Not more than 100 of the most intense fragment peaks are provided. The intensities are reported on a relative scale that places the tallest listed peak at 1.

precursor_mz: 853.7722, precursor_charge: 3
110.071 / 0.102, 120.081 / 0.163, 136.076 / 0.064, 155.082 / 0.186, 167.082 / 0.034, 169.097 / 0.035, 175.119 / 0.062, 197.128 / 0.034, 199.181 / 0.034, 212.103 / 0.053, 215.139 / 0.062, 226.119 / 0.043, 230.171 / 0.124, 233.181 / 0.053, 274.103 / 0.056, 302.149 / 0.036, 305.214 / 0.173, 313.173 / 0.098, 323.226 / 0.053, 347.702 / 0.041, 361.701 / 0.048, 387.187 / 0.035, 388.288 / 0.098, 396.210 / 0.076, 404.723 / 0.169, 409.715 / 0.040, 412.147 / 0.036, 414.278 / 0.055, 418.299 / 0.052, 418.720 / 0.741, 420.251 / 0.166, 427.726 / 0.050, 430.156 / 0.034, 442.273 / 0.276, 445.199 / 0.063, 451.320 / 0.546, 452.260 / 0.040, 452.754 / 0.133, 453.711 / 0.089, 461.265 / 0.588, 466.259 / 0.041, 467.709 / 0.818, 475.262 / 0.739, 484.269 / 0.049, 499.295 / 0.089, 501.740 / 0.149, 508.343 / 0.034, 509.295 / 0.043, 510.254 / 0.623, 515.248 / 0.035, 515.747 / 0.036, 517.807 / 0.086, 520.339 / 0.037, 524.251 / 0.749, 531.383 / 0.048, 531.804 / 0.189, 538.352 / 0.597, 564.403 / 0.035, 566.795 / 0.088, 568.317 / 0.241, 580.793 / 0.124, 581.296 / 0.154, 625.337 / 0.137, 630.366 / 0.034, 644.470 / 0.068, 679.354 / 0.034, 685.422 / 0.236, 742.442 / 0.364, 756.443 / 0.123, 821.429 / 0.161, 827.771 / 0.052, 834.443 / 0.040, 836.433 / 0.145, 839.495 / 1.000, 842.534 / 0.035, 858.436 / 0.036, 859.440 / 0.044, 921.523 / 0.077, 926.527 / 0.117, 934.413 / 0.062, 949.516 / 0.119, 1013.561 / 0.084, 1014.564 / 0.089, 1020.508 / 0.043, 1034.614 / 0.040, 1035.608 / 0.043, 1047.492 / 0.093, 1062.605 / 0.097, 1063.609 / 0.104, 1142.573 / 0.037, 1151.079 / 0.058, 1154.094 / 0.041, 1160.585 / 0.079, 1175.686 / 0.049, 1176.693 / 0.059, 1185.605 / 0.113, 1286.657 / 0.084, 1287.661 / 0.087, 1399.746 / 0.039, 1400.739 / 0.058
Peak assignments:
- 451.320: y(1)
- 538.352: y(2)
- 685.422: y(3)
- 742.442: y(4)
- 839.495: y(5)
- 420.251: y(5)++
- 926.527: y(6)
- 1013.561: y(7)
- 1185.605: y(9)
- 1286.657: y(10)
- 1399.746: y(11)
- 442.273: b(1)
- 499.295: b(2)
- 934.413: b(6)
- 467.709: b(6)++
- 1047.492: b(7)
- 524.251: b(7)++
- 1160.585: b(8)
- 580.793: b(8)++
- 520.339: y(2)-H2O
- 568.317: b(3)-H3PO4
- 625.337: b(4)-H3PO4
- 313.173: b(4)-H3PO4++
- 361.701: b(5)-H3PO4++
- 836.433: b(6)-H3PO4
- 418.720: b(6)-H3PO4++
- 949.516: b(7)-H3PO4
- 475.262: b(7)-H3PO4++
- 515.248: b(7)-H2O++
- 1062.605: b(8)-H3PO4
- 1142.573: b(8)-H2O
- 531.804: b(8)-H3PO4++
- 1175.686: b(9)-H3PO4
- 414.278: a(1)
- 155.082: int(GP)
- 197.128: int(LT-H2O)
- 212.103: int(PN)
- 215.139: int(LT)
- 274.103: int(TGD)
- 302.149: int(PGF)
- 387.187: int(LTGD)
- 110.071: imm(H)
- 120.081: imm(F)
- 305.214: intact tag
- 515.747: b(7)-H2O++ M+1
- 581.296: b(8)++ M+1
- 1014.564: y(7) M+1
- 1063.609: b(8)-H3PO4 M+1
- 1176.693: b(9)-H3PO4 M+1
- 1287.661: y(10) M+1
- 1400.739: y(11) M+1
Peptide candidates:
* [TMTpro]-HGS[Phospho]GPNIILTGDSSPGFSK[TMTpro], probability 0.99
PTMs: a TMTpro tag on the N-terminus, phosphorylation on S3 and a TMTpro tag on K19; Error: -3.1 ppm; Bond coverage: 14 of 18; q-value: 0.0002; From protein: CREB-regulated transcription coactivator 2 (CRTC2, Q53ET0); Residues: 611-629; Taxon: Homo sapiens; Precursor neutral mass: 2558.295 Da

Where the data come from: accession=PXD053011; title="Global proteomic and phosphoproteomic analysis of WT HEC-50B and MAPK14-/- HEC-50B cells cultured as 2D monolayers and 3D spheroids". The sample was sourced from Homo sapiens. Sample details: strain: HEC-50B; material: cells; time: 12 days culture; extract: phosphopeptides (Fe-NTA enrichment); mixed conditions: wild type and MAPK14 knockout, 2D monolayer and 3D spheroid; fraction: 4. Digestion protease: trypsin. Instrument = Orbitrap Exploris 480; fragmentation = HCD.